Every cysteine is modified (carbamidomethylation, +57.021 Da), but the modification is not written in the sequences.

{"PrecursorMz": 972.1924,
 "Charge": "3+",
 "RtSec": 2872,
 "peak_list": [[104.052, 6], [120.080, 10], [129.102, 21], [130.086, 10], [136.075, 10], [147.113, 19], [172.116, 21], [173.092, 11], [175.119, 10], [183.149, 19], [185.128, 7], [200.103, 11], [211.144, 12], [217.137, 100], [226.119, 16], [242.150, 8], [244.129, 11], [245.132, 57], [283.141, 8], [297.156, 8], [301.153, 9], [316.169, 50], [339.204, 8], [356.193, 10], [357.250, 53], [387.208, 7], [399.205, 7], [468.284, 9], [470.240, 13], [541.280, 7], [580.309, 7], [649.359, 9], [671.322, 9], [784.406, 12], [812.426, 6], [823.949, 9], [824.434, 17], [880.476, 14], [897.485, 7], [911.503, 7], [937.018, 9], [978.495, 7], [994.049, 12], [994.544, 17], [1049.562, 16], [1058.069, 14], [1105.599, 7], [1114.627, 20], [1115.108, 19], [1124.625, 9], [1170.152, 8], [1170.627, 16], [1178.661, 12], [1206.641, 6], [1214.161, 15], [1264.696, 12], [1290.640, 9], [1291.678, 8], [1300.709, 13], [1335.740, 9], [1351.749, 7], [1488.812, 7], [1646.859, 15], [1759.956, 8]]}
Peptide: MLAATAQLQNLLGTHNLGRVYYEPIK
Match confidence: 99%
Theoretical neutral mass: 2913.5535 Da | Intensity explained: 81% | Measured neutral mass: 2913.555 Da
Labelled peaks: a2 (217.137) | b2 (245.132) | y3 (357.250) | b3 (316.169) | y1-H2O (129.102) | y19++ (1114.627) | y1 (147.113) | internal PI-CO (183.149) | y17++ isotope (994.544) | internal AAT-H2O (226.119) | y8-H2O (1049.562) | y21++ (1214.161) | y14 (1646.859) | y18++ (1058.069) | y15++ (880.476) | b5-H2O (470.240) | y22++ (1264.696) | internal PI (211.144) | y17++ (994.049) | y20++ (1178.661) | internal AQ (200.103) | internal AT (173.092) | internal AAT (244.129) | internal LQN (356.193) | Y immonium (136.075) | y1-NH3 (130.086) | y16++ (937.018) | internal TAQ (301.153) | y9 (1124.625) | y4-H2O (468.284) | y24++ (1335.740) | y5 (649.359) | y14++ (823.949) | internal TAQ-H2O (283.141) | y15 (1759.956) | y20-NH3++ (1170.152) | y23-NH3++ (1291.678) | internal QL (242.150) | y7 (911.503) | y19-H2O++ (1105.599) | b6-H2O (541.280) | internal LA (185.128) | y11 (1351.749) | b4 (387.208) | y12 (1488.812) | b22-NH3++ (1206.641) | M immonium (104.052) | y6 (812.426)

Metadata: The sample: run type: standard. Dissociation method: HCD. Origin: chemical peptide synthesis.